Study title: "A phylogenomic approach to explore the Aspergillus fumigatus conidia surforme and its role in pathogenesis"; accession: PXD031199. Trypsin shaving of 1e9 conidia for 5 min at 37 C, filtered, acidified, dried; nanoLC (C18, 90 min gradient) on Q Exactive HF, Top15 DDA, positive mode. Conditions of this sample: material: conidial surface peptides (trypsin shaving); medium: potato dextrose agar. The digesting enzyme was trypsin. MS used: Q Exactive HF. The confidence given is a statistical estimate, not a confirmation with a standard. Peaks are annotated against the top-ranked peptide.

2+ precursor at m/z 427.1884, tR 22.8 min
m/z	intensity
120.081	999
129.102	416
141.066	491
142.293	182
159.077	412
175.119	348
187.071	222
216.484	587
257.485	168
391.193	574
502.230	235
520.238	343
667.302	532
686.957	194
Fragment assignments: F immonium = 120.081, a2 = 159.077, y1 = 175.119, b2 = 187.071, y3 = 391.193, y4-H2O = 502.230, y4 = 520.238, y5 = 667.302
Sequence: GEFESER [85%]
Mods: none
Calculated monoisotopic mass: 852.3614 Da
Mass error: +1.0 ppm
Cleavages seen: 4 of 6
Precursor neutral mass: 852.362 Da
Residues whose order the peaks leave open: G1-E2, S5-E6